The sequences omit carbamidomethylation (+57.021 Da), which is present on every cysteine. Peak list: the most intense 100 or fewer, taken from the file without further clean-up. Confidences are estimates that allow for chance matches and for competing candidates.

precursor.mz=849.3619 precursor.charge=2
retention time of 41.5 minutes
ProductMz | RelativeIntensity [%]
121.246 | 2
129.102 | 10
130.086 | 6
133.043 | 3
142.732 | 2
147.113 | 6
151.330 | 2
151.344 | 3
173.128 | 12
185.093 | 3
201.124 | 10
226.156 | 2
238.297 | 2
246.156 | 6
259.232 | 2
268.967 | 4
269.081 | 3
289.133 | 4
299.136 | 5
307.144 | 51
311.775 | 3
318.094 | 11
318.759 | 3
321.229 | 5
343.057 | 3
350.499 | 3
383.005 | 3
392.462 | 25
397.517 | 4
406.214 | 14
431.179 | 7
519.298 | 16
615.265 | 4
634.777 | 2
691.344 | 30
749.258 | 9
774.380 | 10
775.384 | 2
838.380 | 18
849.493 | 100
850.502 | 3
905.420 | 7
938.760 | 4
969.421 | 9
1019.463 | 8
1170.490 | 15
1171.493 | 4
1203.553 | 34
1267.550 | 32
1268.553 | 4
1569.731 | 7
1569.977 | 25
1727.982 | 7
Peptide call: ISDDPSNMM(+15.99)GDIVCK (high, 98%)
PTMs: oxidation on M9 | Calculated monoisotopic mass: 1696.7106 Da | Mass error: -0.8 ppm | Bond coverage: 11 of 14 | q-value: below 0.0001 | Observed mass: 1696.709 Da | Stretches of unproven order: I1-S2, G10-D11
Peaks accounted for:
| m/z | ion |
|---|---|
| 307.14 | y2+ |
| 1203.55 | y11-CH4SO+ |
| 1267.55 | y11+ |
| 691.34 | y6+ |
| 838.38 | y7+ |
| 519.30 | y4+ |
| 1170.49 | y10+ |
| 406.21 | y3+ |
| 173.13 | a2+ |
| 318.09 | internal SDD |
| 129.10 | y1-H2O+ |
| 201.12 | b2+ |
| 774.38 | y7-CH4SO+ |
| 969.42 | y8+ |
| 1019.46 | y9-CH4SO+ |
| 905.42 | y8-CH4SO+ |
| 431.18 | b4+ |
| 147.11 | y1+ |
| 130.09 | y1-NH3+ |
| 299.14 | internal PSN |
| 615.27 | b6+ |
| 289.13 | y2-H2O+ |
| 1268.55 | y11+ isotope |
| 1171.49 | y10+ isotope |
| 185.09 | internal PS |
| 133.04 | C(cam) immonium |
| 775.38 | y7-CH4SO+ isotope |

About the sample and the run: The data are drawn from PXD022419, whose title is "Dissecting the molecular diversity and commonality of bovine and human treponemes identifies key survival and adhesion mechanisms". The sample: organism: Treponema phagedenis; material: cell pellet. Proteolysis was carried out with trypsin. The instrument used was Q Exactive.